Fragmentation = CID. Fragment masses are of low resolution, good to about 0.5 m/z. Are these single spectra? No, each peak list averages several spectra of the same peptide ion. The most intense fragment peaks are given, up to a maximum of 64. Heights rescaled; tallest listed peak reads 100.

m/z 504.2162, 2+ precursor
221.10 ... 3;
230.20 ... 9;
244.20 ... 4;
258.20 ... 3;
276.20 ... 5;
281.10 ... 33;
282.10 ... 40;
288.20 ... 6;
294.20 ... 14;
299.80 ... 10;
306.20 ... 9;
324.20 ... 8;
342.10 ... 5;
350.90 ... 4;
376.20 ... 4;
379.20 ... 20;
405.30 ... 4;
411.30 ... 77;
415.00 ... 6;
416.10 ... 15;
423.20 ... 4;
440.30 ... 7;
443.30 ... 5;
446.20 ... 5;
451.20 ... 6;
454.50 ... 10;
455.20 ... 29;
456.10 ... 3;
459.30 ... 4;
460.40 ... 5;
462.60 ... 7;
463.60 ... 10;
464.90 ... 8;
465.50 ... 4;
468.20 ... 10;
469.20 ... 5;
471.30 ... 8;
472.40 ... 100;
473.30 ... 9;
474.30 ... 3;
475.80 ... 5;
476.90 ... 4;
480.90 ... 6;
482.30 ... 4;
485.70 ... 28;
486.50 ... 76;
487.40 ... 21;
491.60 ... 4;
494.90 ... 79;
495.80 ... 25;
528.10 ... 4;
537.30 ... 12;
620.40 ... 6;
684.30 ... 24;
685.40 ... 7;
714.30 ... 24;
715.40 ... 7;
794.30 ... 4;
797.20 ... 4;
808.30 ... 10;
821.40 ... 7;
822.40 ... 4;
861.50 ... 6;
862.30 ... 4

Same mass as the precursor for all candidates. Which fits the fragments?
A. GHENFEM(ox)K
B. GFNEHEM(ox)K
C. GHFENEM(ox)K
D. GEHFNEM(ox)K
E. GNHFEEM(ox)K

Option D, GEHFNEM(ox)K. The matched b and y ions number 7 for A, 6 for B, 8 for C, 11 for D and 7 for E.

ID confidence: 99%
Identified fragments:
494.90 → parent-H2O 2+
411.30 → y6 2+
714.30 → b6
684.30 → y5
294.20 → y2
537.30 → y4
306.20 → b3-H2O
471.30 → b4
324.20 → b3
685.40 → y5 isotope
821.40 → y6
715.40 → b6 isotope
861.50 → b7
276.20 → y2-H2O
822.40 → y6 isotope
405.30 → y3-H2O
423.20 → y3